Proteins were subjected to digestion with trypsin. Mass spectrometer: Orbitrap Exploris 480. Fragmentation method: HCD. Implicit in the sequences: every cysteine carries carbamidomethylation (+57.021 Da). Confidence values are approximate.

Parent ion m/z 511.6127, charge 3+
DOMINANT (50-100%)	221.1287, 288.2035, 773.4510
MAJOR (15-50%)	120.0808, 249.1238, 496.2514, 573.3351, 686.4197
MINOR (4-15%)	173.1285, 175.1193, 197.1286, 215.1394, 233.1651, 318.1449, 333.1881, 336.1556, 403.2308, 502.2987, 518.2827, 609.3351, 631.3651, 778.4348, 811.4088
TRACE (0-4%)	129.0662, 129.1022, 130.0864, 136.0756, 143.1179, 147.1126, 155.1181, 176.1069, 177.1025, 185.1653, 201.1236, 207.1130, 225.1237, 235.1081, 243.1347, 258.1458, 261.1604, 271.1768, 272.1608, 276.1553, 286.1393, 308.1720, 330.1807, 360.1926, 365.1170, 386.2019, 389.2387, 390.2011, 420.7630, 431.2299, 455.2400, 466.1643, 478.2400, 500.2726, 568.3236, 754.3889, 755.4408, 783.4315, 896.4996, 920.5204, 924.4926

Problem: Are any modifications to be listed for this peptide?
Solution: No, none.

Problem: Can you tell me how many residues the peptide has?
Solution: It has 14 residues.

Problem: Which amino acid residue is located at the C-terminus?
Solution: Arginine, R.

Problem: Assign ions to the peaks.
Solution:
120.0808 imm. F
496.2514 y4
609.3351 y5
175.1193 y1
333.1881 y3
811.4088 b8
136.0756 imm. Y
924.4926 b9
568.3236 b5
455.2400 b4
896.4996 a9
308.1720 b3
754.3889 b7
478.2400 y4-18
143.1179 a2

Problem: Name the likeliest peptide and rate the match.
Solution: LGHFLGEGLIYTGR (prob. 0.99)

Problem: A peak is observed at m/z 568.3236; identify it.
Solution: m/z: 568.3236 | Ion: b5 | Description: the first 5 residues (LGHFL), charge 1+

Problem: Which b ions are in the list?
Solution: b3, b4, b5, b7, b8 and b9.

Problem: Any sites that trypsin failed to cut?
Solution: No, none.